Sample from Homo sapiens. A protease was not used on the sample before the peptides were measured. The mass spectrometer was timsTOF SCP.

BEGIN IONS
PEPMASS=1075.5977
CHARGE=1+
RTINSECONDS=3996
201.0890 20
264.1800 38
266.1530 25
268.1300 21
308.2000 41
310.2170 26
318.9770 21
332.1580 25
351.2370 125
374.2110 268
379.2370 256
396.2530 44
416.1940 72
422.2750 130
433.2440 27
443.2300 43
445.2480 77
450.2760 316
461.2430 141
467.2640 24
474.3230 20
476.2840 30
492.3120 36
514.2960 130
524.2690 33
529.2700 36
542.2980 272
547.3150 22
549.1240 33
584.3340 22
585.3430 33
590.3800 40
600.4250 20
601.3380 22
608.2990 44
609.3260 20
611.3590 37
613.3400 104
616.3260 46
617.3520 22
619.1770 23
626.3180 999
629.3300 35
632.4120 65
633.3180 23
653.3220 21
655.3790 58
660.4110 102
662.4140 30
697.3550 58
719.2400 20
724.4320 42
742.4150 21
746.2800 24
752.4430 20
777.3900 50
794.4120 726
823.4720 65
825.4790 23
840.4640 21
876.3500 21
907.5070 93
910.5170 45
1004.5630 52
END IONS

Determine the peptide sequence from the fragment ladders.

Precursor (1+) at m/z 1075.5977: neutral mass 1074.590 Da.

y-ion series, C-terminus onward, starting at 19.018 (water plus a proton):
y? 416.1940: +397.1762 = an unread stretch
y? 529.2700: +113.0760 = L/I
y? 626.3180: +97.0480 = P
y? 697.3550: +71.0370 = A
y? 794.4120: +97.0570 = P
y? 907.5070: +113.0950 = L/I
y? 1004.5630: +97.0560 = P
MH+ minus the last y ion: 71.03 = A

Series: b; read from: N-terminus; start: a proton (1.007):
b? 379.2370: +378.2297 = an unread stretch
b? 450.2760: +71.0390 = A
b? 547.3150: +97.0390 = P
b? 660.4110: +113.0960 = L/I
b? 823.4720: +163.0610 = Y
b? 910.5170: +87.0450 = S
Remainder from the last b ion to MH+ minus water: 147.07 = F

Spectrum assigned to APLPAPLYSF (calc. 1074.575 Da). Telling L from I takes more than these masses.

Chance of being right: 0.99
Explained peaks: y5 at 626.3180; y7 at 794.4120; b5 at 450.2760; internal-PAPLY at 542.2980; internal-PLY at 374.2110; b4 at 379.2370; internal-PLYS at 461.2430; a5 at 422.2750; a4 at 351.2370; b7 at 660.4110; y8 at 907.5070; internal-APLY at 445.2480; y3 at 416.1940; a7 at 632.4120; b8 at 823.4720; y6 at 697.3550; y9 at 1004.5630; b9 at 910.5170; y5-18 at 608.2990; internal-PLP at 308.2000; y4 at 529.2700; internal-PAPLYS at 629.3300; internal-PLPAP at 476.2840; internal-PAP at 266.1530; b6 at 547.3150